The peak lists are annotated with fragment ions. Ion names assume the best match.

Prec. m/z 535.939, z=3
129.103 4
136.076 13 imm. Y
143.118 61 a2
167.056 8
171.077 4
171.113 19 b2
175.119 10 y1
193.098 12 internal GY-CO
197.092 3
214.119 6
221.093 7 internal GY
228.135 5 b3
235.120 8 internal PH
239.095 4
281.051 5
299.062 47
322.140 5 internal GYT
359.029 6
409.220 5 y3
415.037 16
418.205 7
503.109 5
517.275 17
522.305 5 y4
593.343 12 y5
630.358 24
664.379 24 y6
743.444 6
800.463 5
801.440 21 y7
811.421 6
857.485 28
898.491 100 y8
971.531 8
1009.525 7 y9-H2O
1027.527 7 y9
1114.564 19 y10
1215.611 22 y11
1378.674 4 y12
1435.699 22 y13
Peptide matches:
  AVGYTSEPHAAIAYR (confidence 0.99)
Modifications: none | Formula: C72H108N20O22 | Calculated mass: 1604.7947 Da | Matched intensity: 65% | Backbone bonds with an ion: 12 of 14 | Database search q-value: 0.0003 | Precursor neutral mass: 1604.795 Da | Order not shown by the fragments: A1-V2, A13-Y14

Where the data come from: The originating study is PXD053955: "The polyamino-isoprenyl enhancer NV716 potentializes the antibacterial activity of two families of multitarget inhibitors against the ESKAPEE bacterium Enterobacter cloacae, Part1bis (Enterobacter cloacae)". organism=Enterobacter cloacae. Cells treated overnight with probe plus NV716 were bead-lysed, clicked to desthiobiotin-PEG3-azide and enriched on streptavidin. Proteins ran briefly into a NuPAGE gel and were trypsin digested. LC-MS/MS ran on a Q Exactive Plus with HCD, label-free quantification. The sample: strain: ATCC 23355; material: cell lysate; extract: streptavidin enrichment of click-labelled proteins. Digestion enzyme: trypsin. The instrument used was Q Exactive Plus. Multiply charged fragments may be listed at their singly charged m/z, since the data were charge-deconvoluted.